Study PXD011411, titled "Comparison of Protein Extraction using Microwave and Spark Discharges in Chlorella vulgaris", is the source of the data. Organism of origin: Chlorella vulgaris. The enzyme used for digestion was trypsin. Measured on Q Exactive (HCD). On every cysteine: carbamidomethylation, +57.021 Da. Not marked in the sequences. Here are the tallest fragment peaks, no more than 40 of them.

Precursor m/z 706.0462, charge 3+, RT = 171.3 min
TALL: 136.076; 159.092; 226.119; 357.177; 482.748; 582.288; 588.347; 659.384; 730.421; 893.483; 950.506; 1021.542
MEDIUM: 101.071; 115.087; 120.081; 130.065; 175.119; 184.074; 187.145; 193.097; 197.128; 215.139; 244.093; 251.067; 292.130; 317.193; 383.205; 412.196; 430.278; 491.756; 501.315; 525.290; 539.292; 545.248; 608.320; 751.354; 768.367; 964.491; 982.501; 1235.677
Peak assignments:
950.506,y10
136.076,imm(Y)
659.384,y7
730.421,y8
588.347,y6
1021.542,y11
226.119,int PQ
582.288,b5
159.092,imm(W)
893.483,y9
357.177,b3
501.315,y5
430.278,y4
964.491,b8-H2O
175.119,y1
768.367,b6
244.093,b2
412.196,int PQW
317.193,y3
187.145,int LT-CO
292.130,int AGY
1235.677,y13
215.139,int LT
197.128,int LT-H2O
101.071,a1
982.501,b8
Proposed peptide: QDLPQWLTLAGYAASAIAAR
Reliability: almost certain
Lower-ranked matches: nothing close
Theoretical neutral mass: 2115.1113 Da; Explained intensity: 81%; Cleavages seen: 16 of 19; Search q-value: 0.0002; Protein's organism: Chlorella vulgaris; Residues whose order the peaks leave open: Q1-D2, P4-Q5